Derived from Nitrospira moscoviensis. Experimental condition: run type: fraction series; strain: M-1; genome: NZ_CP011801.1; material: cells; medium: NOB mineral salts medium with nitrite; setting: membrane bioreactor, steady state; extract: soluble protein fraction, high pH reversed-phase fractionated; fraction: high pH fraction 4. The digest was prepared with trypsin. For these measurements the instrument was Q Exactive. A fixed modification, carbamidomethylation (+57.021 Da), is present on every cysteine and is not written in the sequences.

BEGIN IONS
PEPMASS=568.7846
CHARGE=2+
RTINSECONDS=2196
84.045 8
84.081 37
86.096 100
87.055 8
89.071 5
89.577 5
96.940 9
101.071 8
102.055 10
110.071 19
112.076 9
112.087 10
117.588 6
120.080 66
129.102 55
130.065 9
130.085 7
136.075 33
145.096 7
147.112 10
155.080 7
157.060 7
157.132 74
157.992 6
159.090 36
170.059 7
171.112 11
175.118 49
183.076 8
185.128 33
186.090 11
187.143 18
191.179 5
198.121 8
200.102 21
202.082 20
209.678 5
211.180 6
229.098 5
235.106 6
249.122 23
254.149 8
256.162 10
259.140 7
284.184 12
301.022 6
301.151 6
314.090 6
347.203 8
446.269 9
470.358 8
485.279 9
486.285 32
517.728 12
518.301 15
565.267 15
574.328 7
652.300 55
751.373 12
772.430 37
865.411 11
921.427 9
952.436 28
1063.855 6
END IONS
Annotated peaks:
y1 +R	175.118
y4 +FNE	565.267
y5 +S	652.300
y6 +V	751.373
y7 +N	865.411
y8 +S	952.436
b2 +AL	185.128
b5 +SNV	485.279
b3-H2O	254.149
a2	157.132
int SN	202.082
int SF	235.106
int SNV	301.151
immonium E-H2O	84.045
immonium L/I	86.096
immonium N	87.055
immonium E	102.055
immonium R-NH3	112.087
immonium F	120.080
Likeliest peptide: ALSNVSFNER
Estimated probability: 0.99
Other possibilities: nothing close
Mods: none
Intensity explained: 47%
Cleavages seen: 6 of 9
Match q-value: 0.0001
Protein match: Type 2 DNA topoisomerase 6 subunit A (top6A, A0A0K2GCU4)
Neutral mass: 1135.555 Da